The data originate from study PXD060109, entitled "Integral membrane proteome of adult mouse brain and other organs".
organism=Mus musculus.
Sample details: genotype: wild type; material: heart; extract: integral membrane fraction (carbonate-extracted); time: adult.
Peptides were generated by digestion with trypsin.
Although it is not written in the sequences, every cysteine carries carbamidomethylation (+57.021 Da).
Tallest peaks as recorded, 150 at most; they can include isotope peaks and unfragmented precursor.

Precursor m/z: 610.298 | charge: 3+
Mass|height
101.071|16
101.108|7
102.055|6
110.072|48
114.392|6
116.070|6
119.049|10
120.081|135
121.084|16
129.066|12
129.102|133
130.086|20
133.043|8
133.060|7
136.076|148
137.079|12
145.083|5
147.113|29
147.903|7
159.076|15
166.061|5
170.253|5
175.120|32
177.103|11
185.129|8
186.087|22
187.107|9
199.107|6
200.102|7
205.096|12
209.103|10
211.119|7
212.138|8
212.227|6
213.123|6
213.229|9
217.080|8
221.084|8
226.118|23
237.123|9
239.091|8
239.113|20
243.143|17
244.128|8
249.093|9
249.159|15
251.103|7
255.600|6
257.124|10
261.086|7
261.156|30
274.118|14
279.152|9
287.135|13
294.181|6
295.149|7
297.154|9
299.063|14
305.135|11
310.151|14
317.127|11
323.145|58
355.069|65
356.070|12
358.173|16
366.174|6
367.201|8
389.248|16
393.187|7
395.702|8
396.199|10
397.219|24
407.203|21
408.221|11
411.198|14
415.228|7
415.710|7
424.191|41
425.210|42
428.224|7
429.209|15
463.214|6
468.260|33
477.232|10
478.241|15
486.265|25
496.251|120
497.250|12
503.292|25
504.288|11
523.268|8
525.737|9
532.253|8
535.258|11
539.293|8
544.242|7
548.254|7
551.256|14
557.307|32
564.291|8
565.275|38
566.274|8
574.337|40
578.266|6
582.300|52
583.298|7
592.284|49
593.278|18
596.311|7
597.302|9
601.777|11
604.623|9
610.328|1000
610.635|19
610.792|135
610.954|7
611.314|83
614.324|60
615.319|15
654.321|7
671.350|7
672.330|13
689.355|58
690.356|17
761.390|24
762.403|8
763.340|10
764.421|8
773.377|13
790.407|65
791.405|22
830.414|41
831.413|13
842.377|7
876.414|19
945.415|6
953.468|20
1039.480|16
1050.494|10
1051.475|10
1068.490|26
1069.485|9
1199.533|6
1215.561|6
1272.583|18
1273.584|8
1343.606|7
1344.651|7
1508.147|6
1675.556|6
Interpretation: KTGQAAGFS(fo)YTDANKNK
Confidence in the match: strong, 90%
Other possibilities: none
Modifications: formylation on S9
Molecular formula: C78H121N23O28
Monoisotopic mass: 1827.8751 Da
Cleavages seen: 13 of 16
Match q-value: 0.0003
Source protein: Cytochrome c, somatic (Cycs, P62897)
Protein positions: 40-56
Neutral mass: 1827.872 Da
Residues whose order the peaks leave open: K1-Q4
Ions assigned: Q immonium at 101.071, a1 at 101.108, F immonium at 120.081, F immonium isotope at 121.084, internal AG at 129.066, y1-H2O at 129.102, y1-NH3 at 130.086, Y immonium at 136.076, Y immonium isotope at 137.079, y1 at 147.113, internal TG at 159.076, internal GF-CO at 177.103, internal GQ at 186.087, internal QA at 200.102, internal GF at 205.096, b2-H2O at 212.138, b2-NH3 at 213.123, internal TD at 217.080, y2-H2O at 243.143, y2-NH3 at 244.128, internal GQA at 257.124, y2 at 261.156, b6++ at 279.152, internal TGQ at 287.135, internal TGQA at 358.173, y3 at 389.248, y7++ at 395.702, b4-H2O at 397.219, b4 at 415.228, internal ANKN at 428.224, internal DANK at 429.209, b5-H2O at 468.260, y8++ at 477.232, b5 at 486.265, y4 at 503.292, y9-H2O++ at 525.737, b6-H2O at 539.293, b6 at 557.307, y5 at 574.337, b7-H2O at 596.311, b7-NH3 at 597.302, precursor-NH3+++ at 604.623, b7 at 614.324, y6-H2O at 671.350, y6-NH3 at 672.330, y6 at 689.355, y6 isotope at 690.356, b8 at 761.390, y14-NH3++ at 763.340, y7-NH3 at 773.377, y7 at 790.407, y7 isotope at 791.405, y16-NH3++ at 842.377, b9 at 876.414, y8 at 953.468, b10 at 1039.480, y9-H2O at 1050.494, y9-NH3 at 1051.475, y9 at 1068.490, y9 isotope at 1069.485, y10 at 1215.561, y11 at 1272.583, y11 isotope at 1273.584, y12 at 1343.606